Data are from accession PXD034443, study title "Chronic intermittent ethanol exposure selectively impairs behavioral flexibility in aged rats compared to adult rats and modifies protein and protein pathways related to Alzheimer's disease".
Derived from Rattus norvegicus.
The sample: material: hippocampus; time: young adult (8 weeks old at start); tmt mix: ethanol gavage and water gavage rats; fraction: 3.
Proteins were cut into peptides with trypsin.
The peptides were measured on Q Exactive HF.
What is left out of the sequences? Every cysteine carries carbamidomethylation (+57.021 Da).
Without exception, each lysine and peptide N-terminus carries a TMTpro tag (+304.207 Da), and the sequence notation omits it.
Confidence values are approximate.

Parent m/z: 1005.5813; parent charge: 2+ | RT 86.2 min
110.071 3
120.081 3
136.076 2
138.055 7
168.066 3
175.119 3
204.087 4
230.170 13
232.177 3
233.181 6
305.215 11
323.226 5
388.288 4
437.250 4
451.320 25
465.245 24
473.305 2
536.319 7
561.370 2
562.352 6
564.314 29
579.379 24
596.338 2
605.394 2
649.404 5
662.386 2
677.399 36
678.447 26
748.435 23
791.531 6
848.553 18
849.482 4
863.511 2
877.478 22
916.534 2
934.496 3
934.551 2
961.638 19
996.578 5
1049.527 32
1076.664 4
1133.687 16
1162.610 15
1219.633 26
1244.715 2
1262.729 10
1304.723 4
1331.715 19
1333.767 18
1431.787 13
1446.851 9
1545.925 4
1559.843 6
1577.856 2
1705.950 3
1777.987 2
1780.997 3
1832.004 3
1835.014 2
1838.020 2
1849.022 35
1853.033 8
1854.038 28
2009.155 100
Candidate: CVIAEGDLGIVQK
Assignment confidence: near certain, 99%
Formula: C76[13C]14H154N18[15N]4O26S; Monoisotopic mass: 2009.1476 Da; Share of listed intensity explained: 62%; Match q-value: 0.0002; Source protein: 3'(2'),5'-bisphosphate nucleotidase 1 (Bpnt1, Q9Z1N4); Measured neutral mass: 2009.148 Da
Interpreted peaks: 305.22 whole tag, 437.25 a1, 451.32 y1, 465.25 b1, 536.32 a2, 561.37 y2-H2O, 562.35 y2-NH3, 564.31 b2, 579.38 y2, 649.40 a3, 677.40 b3, 678.45 y3, 748.44 b4, 791.53 y4, 848.55 y5, 849.48 a5, 877.48 b5, 934.50 b6, 961.64 y6, 996.58 prec-H2O 2+, 1049.53 b7, 1076.66 y7, 1133.69 y8, 1162.61 b8, 1219.63 b9, 1244.72 y9-H2O, 1262.73 y9, 1333.77 y10, 1431.79 b11, 1446.85 y11, 1545.93 y12, 1559.84 b12